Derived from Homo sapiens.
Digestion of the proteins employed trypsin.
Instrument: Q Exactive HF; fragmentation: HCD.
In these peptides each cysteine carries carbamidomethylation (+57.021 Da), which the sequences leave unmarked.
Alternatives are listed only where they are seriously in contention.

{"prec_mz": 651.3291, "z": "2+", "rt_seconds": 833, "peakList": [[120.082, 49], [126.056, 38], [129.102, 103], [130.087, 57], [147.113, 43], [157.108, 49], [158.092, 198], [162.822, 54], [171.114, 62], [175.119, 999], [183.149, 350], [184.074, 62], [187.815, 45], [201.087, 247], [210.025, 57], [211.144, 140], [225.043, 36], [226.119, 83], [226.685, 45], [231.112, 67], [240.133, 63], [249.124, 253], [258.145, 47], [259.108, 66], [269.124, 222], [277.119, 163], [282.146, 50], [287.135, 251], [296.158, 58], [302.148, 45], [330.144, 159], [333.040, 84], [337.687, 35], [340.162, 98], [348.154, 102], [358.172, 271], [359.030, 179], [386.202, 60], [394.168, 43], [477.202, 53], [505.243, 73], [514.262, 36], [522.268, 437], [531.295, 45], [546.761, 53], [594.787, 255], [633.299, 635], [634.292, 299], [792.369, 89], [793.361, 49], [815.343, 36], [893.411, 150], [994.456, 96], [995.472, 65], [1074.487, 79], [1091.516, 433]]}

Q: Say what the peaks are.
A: 129.102 = y1-H2O; 130.087 = y1-NH3; 147.113 = y1; 183.149 = a2; 211.144 = b2; 258.145 = y2-NH3; 296.158 = int. PPT; 386.202 = y3-NH3; 514.262 = y4-NH3; 594.787 = y10++; 792.369 = y6; 893.411 = y7; 994.456 = y8; 1074.487 = y9-NH3; 1091.516 = y9

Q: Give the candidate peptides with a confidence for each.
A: LPPTTTCQQQK, 99%

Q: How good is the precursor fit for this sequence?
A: Since the calculated m/z is 651.3295, the error works out to -0.7 ppm.

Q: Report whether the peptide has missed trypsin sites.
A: It has none.

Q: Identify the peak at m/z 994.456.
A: m/z 994.456 is due to y8, that is, the last 8 residues (TTTCQQQK), charge 1+.